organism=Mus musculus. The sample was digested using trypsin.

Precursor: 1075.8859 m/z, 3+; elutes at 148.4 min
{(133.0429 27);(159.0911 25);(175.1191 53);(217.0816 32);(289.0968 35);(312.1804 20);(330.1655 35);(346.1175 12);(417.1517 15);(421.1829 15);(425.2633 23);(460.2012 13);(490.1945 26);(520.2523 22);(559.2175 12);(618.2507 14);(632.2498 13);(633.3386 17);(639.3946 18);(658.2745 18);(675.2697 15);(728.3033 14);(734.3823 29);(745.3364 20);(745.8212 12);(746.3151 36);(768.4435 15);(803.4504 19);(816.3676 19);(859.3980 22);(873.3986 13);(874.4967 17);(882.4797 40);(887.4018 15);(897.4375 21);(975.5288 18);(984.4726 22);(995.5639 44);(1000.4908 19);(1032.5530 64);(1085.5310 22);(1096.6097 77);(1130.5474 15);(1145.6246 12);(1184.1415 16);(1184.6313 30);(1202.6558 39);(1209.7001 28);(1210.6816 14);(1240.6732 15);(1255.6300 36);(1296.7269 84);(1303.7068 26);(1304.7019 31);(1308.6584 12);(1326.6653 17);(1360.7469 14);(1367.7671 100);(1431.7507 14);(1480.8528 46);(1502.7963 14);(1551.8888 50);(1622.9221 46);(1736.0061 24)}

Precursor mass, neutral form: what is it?
The calculation (m/z − 1.00728) × 3 returns 3224.636 Da.

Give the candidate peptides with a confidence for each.
1. TDIC[+57.0215]QGALGDC[+57.0215]WLLAAIASLTLNETILHR	very strong

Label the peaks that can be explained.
{"immonium C(cam)": 133.0429, "immonium W": 159.0911, "y1": 175.1191, "b2": 217.0816, "int C[+57.0215]Q": 289.0968, "y2": 312.1804, "b3": 330.1655, "int C[+57.0215]QG": 346.1175, "y3": 425.2633, "int C[+57.0215]WL": 460.2012, "b4": 490.1945, "b5": 618.2507, "y5": 639.3946, "b6": 675.2697, "b7-18": 728.3033, "b7": 746.3151, "y6": 768.4435, "y15-17(2+)": 803.4504, "b8": 859.3980, "y7": 882.4797, "y8": 995.5639, "y9": 1096.6097, "y21(2+)": 1184.1415, "y10": 1209.7001, "y22(2+)": 1240.6732, "y11": 1296.7269, "y24(2+)": 1304.7019, "y12": 1367.7671, "y13": 1480.8528, "y14": 1551.8888, "y15": 1622.9221, "y16": 1736.0061}
Likely co-fragmented peptide: SVC[+57.0215]ETVLM[+15.9949]DFDALVQAQTGLGTAAVIVMDR, 3+, precursor 1076.20. Ions: y4 520.2523, y5 633.3386, y9 975.5288, y10 1032.5530, y12 1202.6558, y13 1303.7068, y15 1502.7963